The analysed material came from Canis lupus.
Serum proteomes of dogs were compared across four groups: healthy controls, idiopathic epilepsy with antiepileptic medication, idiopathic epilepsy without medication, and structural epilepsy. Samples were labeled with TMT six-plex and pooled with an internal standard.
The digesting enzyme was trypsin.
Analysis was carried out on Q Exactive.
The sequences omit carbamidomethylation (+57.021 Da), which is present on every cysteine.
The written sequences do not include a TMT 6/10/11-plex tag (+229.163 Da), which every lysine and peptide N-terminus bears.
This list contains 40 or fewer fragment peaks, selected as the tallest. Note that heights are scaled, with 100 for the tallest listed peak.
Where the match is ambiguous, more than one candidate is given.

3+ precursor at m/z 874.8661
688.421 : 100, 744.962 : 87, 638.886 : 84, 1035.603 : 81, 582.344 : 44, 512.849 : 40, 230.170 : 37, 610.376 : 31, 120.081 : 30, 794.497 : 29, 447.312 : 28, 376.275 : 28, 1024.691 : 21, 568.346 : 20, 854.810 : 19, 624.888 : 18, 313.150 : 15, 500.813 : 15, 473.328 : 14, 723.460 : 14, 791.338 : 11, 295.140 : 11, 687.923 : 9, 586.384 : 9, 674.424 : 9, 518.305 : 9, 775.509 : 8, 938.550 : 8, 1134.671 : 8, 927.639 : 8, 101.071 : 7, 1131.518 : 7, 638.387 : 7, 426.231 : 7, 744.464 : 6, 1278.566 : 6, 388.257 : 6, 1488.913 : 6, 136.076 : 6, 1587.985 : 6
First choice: TSKPQYLVLVPSQLYAK (99%)
Precursor error: -0.0 ppm
Bonds covered: 12 of 16
Fragment assignments:
101.071: Imm-Q
136.076: Imm-Y
230.170: cleaved tag
295.140: PSQ-H2O internal
313.150: PSQ internal
376.275: y1
388.257: b3(2+)
426.231: PSQL internal
447.312: y2
500.813: b5(2+)
518.305: y7(2+)
582.344: b6(2+)
610.376: y3
638.886: b7(2+)
688.421: b8(2+)
723.460: y4
744.962: b9(2+)
775.509: b3
794.497: b10(2+)
938.550: y6
1035.603: y7
1134.671: y8
1488.913: b9
1587.985: b10